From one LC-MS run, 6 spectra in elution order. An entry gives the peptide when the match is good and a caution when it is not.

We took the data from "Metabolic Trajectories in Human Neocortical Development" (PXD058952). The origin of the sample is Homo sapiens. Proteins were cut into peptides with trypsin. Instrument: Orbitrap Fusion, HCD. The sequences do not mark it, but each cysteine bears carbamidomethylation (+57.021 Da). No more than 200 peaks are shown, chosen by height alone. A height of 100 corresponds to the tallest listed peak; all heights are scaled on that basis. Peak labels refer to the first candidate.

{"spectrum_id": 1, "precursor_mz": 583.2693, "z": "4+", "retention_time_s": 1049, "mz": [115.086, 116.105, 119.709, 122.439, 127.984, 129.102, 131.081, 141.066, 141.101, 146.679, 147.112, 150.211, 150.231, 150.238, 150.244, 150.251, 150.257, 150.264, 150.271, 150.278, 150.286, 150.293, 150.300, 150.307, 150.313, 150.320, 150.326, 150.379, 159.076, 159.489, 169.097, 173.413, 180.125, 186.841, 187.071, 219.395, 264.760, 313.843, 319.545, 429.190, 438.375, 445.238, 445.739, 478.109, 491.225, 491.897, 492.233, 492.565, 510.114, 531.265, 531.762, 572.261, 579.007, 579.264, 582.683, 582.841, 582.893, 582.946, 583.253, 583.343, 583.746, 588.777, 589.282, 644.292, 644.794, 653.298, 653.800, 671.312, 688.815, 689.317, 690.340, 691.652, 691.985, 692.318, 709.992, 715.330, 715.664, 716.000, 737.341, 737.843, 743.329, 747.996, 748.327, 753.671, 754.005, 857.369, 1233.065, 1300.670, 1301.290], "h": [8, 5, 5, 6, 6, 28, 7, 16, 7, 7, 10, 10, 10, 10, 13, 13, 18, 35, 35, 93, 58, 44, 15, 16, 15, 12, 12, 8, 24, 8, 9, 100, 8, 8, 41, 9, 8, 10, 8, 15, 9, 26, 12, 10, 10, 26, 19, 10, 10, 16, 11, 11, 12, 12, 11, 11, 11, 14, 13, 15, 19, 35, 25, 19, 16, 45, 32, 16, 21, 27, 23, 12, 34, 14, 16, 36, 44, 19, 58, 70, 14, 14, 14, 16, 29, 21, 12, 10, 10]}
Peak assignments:
  147.112 y(1)
  690.340 y(6)
  445.238 y(8) 2+
  531.265 y(10) 2+
  588.777 y(11) 2+
  653.298 y(12) 2+
  688.815 y(13) 2+
  737.341 y(14) 2+
  491.897 y(14) 3+
  691.652 y(20) 3+
  715.330 y(21) 3+
  753.671 y(22) 3+
  187.071 b(2)
  572.261 b(6)
  743.329 b(8)
  857.369 b(9)
  429.190 b(9) 2+
  129.102 y(1)-H2O
  644.292 y(12)-H2O 2+
  159.076 a(2)
  579.007 precursor-NH3 4+
  445.739 y(8) 2+ isotope
  492.233 y(14) 3+ isotope
  492.565 y(14) 3+ 2nd isotope
  531.762 y(10) 2+ isotope
  589.282 y(11) 2+ isotope
  644.794 y(12)-H2O 2+ isotope
  653.800 y(12) 2+ isotope
  689.317 y(13) 2+ isotope
  715.664 y(21) 3+ isotope
  716.000 y(21) 3+ 2nd isotope
  737.843 y(14) 2+ isotope
  754.005 y(22) 3+ isotope
Call: ADAGKEGNNPAEN(+0.98)GDAKTDQAQK
Conf.: confident, 98%
Modifications: deamidation on N13
Chemical formula: C92H148N30O41
Precursor error: +2.7 ppm
Protein: Non-histone chromosomal protein HMG-17 (HMGN2, P05204)
Residues: 60-82

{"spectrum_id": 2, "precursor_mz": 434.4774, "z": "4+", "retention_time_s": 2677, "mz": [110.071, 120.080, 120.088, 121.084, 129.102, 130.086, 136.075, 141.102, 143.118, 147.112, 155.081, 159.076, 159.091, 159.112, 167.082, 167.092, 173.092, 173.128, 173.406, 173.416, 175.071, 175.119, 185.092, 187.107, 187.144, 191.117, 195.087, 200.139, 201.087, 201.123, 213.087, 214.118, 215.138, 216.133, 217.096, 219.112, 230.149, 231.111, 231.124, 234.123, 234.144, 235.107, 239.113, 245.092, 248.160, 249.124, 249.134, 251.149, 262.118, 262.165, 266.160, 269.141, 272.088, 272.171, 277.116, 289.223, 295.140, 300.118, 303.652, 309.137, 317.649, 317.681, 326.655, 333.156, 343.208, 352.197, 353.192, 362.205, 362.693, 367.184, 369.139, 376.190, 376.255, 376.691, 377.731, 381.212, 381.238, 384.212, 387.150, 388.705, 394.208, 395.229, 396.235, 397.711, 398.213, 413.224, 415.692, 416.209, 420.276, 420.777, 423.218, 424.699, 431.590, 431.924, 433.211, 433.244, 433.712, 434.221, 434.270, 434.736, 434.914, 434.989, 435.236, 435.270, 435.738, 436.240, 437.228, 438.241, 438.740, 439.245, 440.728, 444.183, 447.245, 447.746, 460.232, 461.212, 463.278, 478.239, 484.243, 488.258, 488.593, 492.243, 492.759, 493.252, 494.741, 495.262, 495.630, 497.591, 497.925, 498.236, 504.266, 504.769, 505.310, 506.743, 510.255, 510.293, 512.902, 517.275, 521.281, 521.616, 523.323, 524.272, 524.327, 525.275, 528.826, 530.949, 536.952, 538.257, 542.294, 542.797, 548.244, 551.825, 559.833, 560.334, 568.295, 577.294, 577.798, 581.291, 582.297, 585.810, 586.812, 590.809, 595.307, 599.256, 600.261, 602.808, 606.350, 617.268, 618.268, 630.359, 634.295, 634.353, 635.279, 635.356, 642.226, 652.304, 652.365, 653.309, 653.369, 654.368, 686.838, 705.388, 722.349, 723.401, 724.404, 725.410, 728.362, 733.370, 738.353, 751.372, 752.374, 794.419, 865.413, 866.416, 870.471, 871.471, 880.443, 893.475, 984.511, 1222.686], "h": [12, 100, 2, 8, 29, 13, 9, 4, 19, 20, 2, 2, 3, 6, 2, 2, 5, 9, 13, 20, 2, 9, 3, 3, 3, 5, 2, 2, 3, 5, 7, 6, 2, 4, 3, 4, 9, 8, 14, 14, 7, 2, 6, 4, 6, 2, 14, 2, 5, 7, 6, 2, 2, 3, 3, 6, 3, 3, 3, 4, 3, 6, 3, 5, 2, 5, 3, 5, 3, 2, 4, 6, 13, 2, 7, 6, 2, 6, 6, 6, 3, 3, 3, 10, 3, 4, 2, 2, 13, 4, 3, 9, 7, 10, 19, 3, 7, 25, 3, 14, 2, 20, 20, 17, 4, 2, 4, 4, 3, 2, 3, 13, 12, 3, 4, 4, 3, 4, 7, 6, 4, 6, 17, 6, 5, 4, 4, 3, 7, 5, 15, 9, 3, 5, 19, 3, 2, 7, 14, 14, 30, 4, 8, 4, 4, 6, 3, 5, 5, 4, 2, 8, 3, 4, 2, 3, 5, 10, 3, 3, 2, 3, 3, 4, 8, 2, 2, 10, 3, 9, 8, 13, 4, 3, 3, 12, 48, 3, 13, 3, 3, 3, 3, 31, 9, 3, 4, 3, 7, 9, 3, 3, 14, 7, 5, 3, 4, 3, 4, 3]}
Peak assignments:
  147.112 y(1)
  289.223 y(2)
  376.255 y(3)
  523.323 y(4)
  262.165 y(4) 2+
  652.365 y(5)
  723.401 y(6)
  362.205 y(6) 2+
  870.471 y(7)
  984.511 y(8)
  492.759 y(8) 2+
  542.294 y(9) 2+
  585.810 y(10) 2+
  686.838 y(12) 2+
  266.160 b(2)
  478.239 b(4)
  652.304 b(6)
  326.655 b(6) 2+
  751.372 b(7)
  376.190 b(7) 2+
  865.413 b(8)
  506.743 b(9) 2+
  129.102 y(1)-H2O
  130.086 y(1)-NH3
  505.310 y(4)-H2O
  634.353 y(5)-H2O
  317.681 y(5)-H2O 2+
  705.388 y(6)-H2O
  484.243 y(8)-NH3 2+
  577.294 y(10)-NH3 2+
  249.134 b(2)-NH3
  460.232 b(4)-H2O
  461.212 b(4)-NH3
  231.111 b(4)-NH3 2+
  548.244 b(5)-NH3
  634.295 b(6)-H2O
  635.279 b(6)-NH3
  317.649 b(6)-H2O 2+
  367.184 b(7)-H2O 2+
  424.699 b(8)-NH3 2+
  498.236 b(9)-NH3 2+
  159.112 int(SV-CO)
  173.092 int(AE-CO)
  175.071 int(SS)
  185.092 int(PD-CO)
  187.107 int(SV)
  191.117 int(FA-CO)
  201.087 int(AE)
  213.087 int(PD)
  214.118 int(VN)
  217.096 int(FS-H2O)
  219.112 int(FA)
  230.149 int(SK(+14.02))
  234.123 int(NF-CO)
  235.107 int(FS)
  249.124 int(EF-CO)
  262.118 int(NF)
  277.116 int(EF)
  300.118 int(PDS)
  333.156 int(NFA)
  387.150 int(PDSS)
  600.261 int(PDSSVN)
  110.071 H immonium
  120.080 F immonium
  121.084 F immonium isotope
  376.691 b(7) 2+ isotope
  524.327 y(4) isotope
  542.797 y(9) 2+ isotope
  577.798 y(10)-NH3 2+ isotope
  635.356 y(5)-H2O isotope
  653.309 b(6) isotope
  653.369 y(5) isotope
  654.368 y(5) 2nd isotope
  724.404 y(6) isotope
  725.410 y(6) 2nd isotope
  752.374 b(7) isotope
  866.416 b(8) isotope
  871.471 y(7) isotope
Call: KHPDSSVNFAEFSK(+14.02)K
Conf.: probable, 90%
Modifications: methylation on K14
Chemical formula: C78H119N21O24
Precursor error: +3.9 ppm
Protein: High mobility group protein B2 (HMGB2, P26583)
Residues: 30-44

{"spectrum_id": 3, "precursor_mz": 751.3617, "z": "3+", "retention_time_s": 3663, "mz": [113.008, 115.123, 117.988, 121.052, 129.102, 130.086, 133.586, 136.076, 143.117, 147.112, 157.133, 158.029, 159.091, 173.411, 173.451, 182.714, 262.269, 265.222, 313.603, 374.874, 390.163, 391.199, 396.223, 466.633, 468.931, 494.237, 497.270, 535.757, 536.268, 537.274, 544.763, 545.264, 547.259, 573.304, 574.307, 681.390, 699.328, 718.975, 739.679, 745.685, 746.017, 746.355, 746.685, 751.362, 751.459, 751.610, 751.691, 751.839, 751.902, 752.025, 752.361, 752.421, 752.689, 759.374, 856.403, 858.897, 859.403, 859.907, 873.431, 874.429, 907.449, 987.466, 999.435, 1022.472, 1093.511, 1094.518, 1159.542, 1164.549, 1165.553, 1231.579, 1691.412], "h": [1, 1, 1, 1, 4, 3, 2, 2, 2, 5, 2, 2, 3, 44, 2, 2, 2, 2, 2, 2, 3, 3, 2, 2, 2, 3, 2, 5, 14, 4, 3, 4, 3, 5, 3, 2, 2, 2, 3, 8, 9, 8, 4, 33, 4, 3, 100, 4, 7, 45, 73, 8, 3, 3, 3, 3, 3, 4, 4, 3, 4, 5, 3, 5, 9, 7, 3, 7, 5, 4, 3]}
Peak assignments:
  147.112 y(1)
  536.268 y(4)
  907.449 y(7)
  1022.472 y(8)
  1093.511 y(9)
  547.259 y(9) 2+
  1164.549 y(10)
  573.304 b(5)
  873.431 b(7)
  987.466 b(8)
  494.237 b(8) 2+
  544.763 b(9) 2+
  1159.542 b(10)
  858.897 b(15) 2+
  129.102 y(1)-H2O
  130.086 y(1)-NH3
  856.403 b(7)-NH3
  535.757 b(9)-H2O 2+
  115.123 a(1)
  745.685 precursor-NH3 3+
  390.163 int(PYE)
  136.076 Y immonium
  159.091 W immonium
  537.274 y(4) isotope
  545.264 b(9) 2+ isotope
  574.307 b(5) isotope
  746.017 precursor-NH3 3+ isotope
  746.355 precursor-NH3 3+ 2nd isotope
  746.685 precursor-NH3 3+ 3rd isotope
  859.403 b(15) 2+ isotope
  859.907 b(15) 2+ 2nd isotope
  874.429 b(7) isotope
  1094.518 y(9) isotope
  1165.553 y(10) isotope
Call: K(+14.02)LGEMWNNTAADDKQPYEK
Conf.: likely, 80%
Runners-up: KLGE(+14.02)MWNNTAADDKQPYEK (unlikely, 5%)
Protein: High mobility group protein B1 (HMGB1, P09429)
Residues: 128-146

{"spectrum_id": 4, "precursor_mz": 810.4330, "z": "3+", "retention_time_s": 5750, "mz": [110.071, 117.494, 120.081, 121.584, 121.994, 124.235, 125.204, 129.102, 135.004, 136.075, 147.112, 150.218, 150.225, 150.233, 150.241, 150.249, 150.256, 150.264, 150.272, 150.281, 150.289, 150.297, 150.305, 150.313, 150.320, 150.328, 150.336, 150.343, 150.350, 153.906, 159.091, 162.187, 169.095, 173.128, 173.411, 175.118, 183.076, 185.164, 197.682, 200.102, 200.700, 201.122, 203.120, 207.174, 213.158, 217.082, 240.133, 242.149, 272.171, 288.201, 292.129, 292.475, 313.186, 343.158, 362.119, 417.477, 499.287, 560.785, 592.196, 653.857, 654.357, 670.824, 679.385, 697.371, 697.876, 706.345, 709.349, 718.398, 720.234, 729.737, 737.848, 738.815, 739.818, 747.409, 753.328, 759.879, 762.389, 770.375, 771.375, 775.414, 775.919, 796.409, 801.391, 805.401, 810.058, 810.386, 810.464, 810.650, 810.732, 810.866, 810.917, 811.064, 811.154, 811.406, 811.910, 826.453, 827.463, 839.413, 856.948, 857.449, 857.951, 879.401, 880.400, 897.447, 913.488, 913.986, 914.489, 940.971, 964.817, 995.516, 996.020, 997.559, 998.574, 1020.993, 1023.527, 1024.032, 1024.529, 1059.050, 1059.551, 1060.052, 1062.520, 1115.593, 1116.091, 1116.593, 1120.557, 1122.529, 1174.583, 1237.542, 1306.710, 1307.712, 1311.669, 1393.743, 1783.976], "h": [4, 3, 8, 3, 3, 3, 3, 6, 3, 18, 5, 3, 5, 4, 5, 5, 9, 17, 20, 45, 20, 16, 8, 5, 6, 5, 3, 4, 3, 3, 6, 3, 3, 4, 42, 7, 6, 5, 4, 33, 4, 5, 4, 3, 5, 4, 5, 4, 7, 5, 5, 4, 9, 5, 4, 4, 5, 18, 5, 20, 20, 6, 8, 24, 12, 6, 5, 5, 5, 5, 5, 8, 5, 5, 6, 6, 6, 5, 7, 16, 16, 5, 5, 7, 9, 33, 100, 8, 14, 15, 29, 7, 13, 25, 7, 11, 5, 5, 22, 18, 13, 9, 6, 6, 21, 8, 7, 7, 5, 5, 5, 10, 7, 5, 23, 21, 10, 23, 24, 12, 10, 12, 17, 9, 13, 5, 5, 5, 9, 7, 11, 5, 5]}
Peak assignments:
  175.118 y(1)
  288.201 y(2)
  499.287 y(8) 2+
  1306.710 y(11)
  653.857 y(11) 2+
  1393.743 y(12)
  697.371 y(12) 2+
  775.414 y(14) 2+
  856.948 y(15) 2+
  913.488 y(16) 2+
  1023.527 y(18) 2+
  1059.050 y(19) 2+
  1115.593 y(20) 2+
  200.102 b(2)
  313.186 b(3)
  183.076 b(2)-NH3
  242.149 int(IAG)
  292.129 int(AGY)
  136.075 Y immonium
  654.357 y(11) 2+ isotope
  697.876 y(12) 2+ isotope
  775.919 y(14) 2+ isotope
  857.449 y(15) 2+ isotope
  857.951 y(15) 2+ 2nd isotope
  913.986 y(16) 2+ isotope
  914.489 y(16) 2+ 2nd isotope
  1024.032 y(18) 2+ isotope
  1024.529 y(18) 2+ 2nd isotope
  1059.551 y(19) 2+ isotope
  1060.052 y(19) 2+ 2nd isotope
  1116.091 y(20) 2+ isotope
  1116.593 y(20) 2+ 2nd isotope
  1307.712 y(11) isotope
Call: AQIAGYLYGVSPPDNPQVK(+14.02)EIR
Conf.: likely, 70%
Runners-up: AQIAGYLYGVSPPDNPQVKE(+14.02)IR (unlikely, 10%)
Protein: Pre-mRNA-processing-splicing factor 8 (PRPF8, Q6P2Q9)
Residues: 2122-2143

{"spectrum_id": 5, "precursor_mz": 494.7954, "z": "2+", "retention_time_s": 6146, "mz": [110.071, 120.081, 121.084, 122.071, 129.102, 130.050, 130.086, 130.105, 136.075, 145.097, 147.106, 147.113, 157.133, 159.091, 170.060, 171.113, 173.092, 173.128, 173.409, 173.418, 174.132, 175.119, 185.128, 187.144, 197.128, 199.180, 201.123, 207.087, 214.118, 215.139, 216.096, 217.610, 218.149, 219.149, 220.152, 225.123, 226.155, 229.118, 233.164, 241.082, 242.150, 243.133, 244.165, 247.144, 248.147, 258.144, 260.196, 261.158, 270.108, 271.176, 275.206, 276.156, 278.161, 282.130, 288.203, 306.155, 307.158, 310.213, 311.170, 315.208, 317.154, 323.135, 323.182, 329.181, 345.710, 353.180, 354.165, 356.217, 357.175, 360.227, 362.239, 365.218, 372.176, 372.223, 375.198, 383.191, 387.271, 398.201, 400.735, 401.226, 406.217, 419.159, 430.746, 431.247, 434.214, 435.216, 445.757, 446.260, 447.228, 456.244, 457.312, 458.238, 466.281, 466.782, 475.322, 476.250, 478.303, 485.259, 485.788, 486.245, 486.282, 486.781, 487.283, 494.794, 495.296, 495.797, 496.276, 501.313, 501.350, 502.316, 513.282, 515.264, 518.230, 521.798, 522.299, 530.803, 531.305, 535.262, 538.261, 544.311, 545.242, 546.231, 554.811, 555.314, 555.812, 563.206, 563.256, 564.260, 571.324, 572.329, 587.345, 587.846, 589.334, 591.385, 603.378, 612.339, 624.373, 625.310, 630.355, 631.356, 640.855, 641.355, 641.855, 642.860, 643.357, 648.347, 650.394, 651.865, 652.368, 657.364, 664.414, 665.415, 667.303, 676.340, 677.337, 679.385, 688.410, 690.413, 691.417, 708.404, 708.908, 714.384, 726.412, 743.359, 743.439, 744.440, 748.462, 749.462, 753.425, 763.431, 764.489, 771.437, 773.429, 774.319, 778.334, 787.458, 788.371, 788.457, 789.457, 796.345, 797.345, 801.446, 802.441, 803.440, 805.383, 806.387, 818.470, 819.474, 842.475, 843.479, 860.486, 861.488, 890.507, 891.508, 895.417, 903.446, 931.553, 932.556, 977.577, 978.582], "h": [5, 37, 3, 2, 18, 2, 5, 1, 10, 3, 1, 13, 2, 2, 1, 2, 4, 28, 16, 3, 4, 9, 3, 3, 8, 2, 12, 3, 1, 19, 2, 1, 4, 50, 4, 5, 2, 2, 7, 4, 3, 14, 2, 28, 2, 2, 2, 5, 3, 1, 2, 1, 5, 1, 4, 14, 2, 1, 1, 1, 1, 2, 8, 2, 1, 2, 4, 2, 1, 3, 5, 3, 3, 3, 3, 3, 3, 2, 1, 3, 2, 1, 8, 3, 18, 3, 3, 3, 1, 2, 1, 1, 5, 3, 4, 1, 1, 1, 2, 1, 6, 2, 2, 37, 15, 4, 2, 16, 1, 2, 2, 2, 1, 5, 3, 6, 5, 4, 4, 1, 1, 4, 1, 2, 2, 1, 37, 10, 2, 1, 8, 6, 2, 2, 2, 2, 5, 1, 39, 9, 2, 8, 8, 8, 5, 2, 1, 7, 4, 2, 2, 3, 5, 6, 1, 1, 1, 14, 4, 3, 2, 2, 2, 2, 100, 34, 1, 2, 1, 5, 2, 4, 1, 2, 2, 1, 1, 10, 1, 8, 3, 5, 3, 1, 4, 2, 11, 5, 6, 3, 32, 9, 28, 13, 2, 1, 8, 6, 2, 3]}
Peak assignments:
  147.113 y(1)
  218.149 y(2)
  365.218 y(3)
  478.303 y(4)
  591.385 y(5)
  763.431 y(7)
  860.486 y(8)
  430.746 y(8) 2+
  226.155 b(2)
  398.201 b(4)
  624.373 b(6)
  771.437 b(7)
  842.475 b(8)
  129.102 y(1)-H2O
  130.086 y(1)-NH3
  201.123 y(2)-NH3
  247.144 b(5)-H2O 2+
  753.425 b(7)-H2O
  743.439 a(7)
  485.788 precursor-H2O 2+
  486.282 precursor-NH3 2+
  494.794 precursor 2+
  120.081 F immonium
  121.084 F immonium isotope
  130.105 y(1)-H2O isotope
  431.247 y(8) 2+ isotope
  486.781 precursor-NH3 2+ isotope
  487.283 precursor-NH3 2+ 2nd isotope
  495.296 precursor 2+ isotope
  495.797 precursor 2+ 2nd isotope
  744.440 a(7) isotope
  843.479 b(8) isotope
  861.488 y(8) isotope
Call: KPGDLIFAK
Conf.: probable, 95%
Modifications: none
Chemical formula: C47H77N11O12
Precursor error: +0.9 ppm
Protein: PC4 and SFRS1-interacting protein (PSIP1, O75475)
Residues: 6-14

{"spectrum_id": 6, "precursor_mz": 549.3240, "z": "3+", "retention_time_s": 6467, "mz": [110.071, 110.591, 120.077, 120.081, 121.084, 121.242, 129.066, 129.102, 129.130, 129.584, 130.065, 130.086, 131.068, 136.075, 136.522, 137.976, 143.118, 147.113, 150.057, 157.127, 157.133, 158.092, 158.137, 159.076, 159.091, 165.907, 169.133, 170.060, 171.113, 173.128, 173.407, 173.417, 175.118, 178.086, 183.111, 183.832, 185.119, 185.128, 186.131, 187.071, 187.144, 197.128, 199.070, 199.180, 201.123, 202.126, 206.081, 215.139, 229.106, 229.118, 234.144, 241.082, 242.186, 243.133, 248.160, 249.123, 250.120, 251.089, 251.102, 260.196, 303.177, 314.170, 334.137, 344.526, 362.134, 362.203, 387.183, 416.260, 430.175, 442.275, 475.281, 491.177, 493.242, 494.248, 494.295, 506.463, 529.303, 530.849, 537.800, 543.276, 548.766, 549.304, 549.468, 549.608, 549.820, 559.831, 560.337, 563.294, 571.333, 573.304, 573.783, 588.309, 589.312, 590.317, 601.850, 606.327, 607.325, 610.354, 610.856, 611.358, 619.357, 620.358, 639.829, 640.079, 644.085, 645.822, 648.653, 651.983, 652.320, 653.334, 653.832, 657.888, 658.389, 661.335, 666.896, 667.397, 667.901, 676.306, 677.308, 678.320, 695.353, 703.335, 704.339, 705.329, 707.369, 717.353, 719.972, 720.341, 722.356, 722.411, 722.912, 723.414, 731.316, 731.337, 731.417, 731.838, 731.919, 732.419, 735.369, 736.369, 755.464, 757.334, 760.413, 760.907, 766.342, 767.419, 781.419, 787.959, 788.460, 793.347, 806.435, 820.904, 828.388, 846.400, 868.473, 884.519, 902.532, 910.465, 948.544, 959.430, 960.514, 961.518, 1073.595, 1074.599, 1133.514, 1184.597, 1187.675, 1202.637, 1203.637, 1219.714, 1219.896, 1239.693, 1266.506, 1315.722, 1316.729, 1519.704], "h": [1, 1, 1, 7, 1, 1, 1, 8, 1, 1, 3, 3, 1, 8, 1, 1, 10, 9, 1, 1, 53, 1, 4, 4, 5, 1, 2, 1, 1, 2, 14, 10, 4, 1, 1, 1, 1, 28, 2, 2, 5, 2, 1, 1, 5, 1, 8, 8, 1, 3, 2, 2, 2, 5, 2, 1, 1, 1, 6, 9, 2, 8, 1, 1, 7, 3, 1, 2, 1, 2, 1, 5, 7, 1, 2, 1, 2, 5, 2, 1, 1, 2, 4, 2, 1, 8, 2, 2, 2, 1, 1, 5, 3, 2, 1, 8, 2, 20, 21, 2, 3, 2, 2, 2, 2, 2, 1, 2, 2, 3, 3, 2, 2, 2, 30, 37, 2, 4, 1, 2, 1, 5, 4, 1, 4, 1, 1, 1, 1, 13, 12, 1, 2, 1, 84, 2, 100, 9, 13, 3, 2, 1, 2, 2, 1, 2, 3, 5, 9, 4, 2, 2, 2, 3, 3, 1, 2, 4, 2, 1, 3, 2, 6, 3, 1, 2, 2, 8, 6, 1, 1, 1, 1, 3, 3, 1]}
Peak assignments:
  147.113 y(1)
  260.196 y(2)
  707.369 y(6)
  806.435 y(7)
  948.544 y(8)
  559.831 y(10) 2+
  610.354 y(11) 2+
  666.896 y(12) 2+
  731.417 y(13) 2+
  787.959 y(14) 2+
  185.128 b(2)
  314.170 b(3)
  129.102 y(1)-H2O
  130.086 y(1)-NH3
  242.186 y(2)-H2O
  543.276 y(5)-NH3
  657.888 y(12)-H2O 2+
  658.389 y(12)-NH3 2+
  722.411 y(13)-H2O 2+
  157.133 a(2)
  120.081 F immonium
  121.084 F immonium isotope
  158.137 a(2) isotope
  186.131 b(2) isotope
  560.337 y(10) 2+ isotope
  610.856 y(11) 2+ isotope
  611.358 y(11) 2+ 2nd isotope
  667.397 y(12) 2+ isotope
  667.901 y(12) 2+ 2nd isotope
  722.912 y(13)-H2O 2+ isotope
  723.414 y(13)-H2O 2+ 2nd isotope
  731.919 y(13) 2+ isotope
  732.419 y(13) 2+ 2nd isotope
Call: ALELTGLK(+14.02)VFGNEIK
Conf.: probable, 90%
Modifications: methylation on K8
Chemical formula: C76H128N18O22
Precursor error: +3.1 ppm
Protein: Nucleolin (NCL, P19338)
Residues: 363-377